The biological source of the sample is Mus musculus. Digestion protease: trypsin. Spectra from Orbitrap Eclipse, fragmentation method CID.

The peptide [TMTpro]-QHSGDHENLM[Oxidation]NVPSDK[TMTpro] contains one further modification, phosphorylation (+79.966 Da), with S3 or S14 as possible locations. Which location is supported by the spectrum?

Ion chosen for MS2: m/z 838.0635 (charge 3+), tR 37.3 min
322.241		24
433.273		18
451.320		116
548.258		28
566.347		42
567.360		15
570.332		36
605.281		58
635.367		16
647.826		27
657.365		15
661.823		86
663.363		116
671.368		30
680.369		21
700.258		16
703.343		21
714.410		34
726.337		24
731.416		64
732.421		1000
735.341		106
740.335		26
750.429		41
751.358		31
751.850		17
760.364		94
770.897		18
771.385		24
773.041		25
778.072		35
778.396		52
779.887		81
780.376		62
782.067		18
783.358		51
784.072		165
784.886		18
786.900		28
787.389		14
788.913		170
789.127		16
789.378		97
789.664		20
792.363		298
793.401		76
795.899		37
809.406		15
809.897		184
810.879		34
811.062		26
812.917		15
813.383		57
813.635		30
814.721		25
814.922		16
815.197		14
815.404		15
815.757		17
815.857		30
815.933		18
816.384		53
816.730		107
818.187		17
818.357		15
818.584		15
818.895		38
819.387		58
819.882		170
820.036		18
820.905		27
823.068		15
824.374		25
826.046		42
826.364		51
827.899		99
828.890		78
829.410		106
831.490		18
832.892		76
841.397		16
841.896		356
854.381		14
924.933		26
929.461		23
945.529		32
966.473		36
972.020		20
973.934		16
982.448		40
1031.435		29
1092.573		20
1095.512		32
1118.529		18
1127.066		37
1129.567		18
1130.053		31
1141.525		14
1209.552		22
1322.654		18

Position of the modification: S14. Written out: [TMTpro]-QHSGDHENLM[Oxidation]NVPS[Phospho]DK[TMTpro]. Checked against b11^2 at 792.363, b5 at 829.410 and b12^2 at 841.896: S14 fits, no fit for S3.

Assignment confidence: 99%
Peak identities: b1 433.27; y1 451.32; b7^2 548.26; y2 566.35; b2 570.33; b8^2 605.28; y3-98 635.37; b3 657.37; b9^2 661.82; b10-18^2 726.34; y4-98 732.42; b10^2 735.34; b11-18^2 783.36; b11^2 792.36; y11-98^2 793.40; p-64^3 816.73; b5 829.41; y5-98 831.49; b12-18^2 832.89; b12^2 841.90; b14-98^2 924.93; y5 929.46; y6-98 945.53; b6 966.47; b15-98^2 982.45; b15^2 1031.44; y7-98 1092.57; b7 1095.51; b8 1209.55